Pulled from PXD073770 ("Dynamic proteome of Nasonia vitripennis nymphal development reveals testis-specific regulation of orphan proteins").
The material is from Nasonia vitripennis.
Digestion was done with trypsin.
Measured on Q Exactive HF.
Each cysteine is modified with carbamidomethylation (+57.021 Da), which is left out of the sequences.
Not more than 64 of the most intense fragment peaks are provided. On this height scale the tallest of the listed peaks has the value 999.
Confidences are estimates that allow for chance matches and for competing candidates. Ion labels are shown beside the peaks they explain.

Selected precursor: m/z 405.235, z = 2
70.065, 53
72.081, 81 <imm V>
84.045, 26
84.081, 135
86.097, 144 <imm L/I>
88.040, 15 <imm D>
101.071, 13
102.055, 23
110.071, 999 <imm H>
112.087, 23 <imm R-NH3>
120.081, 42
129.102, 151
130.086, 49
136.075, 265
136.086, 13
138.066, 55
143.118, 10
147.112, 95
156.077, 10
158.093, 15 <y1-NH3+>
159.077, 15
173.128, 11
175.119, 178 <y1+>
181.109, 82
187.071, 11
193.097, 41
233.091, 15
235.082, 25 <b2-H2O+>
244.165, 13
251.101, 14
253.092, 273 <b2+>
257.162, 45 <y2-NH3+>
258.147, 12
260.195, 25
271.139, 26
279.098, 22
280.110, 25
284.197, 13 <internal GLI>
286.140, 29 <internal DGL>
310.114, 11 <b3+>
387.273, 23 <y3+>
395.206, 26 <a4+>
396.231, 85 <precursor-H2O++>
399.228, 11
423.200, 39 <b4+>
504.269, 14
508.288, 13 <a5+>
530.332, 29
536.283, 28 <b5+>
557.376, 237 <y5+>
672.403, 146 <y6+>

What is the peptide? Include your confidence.
HDGLIVR (0.99)

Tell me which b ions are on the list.
b2, b3, b4 and b5.

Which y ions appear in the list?
y1, y3, y5 and y6.

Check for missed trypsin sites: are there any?
None were missed.

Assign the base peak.
The signal at m/z 110.071 is annotated imm H: the immonium ion of histidine.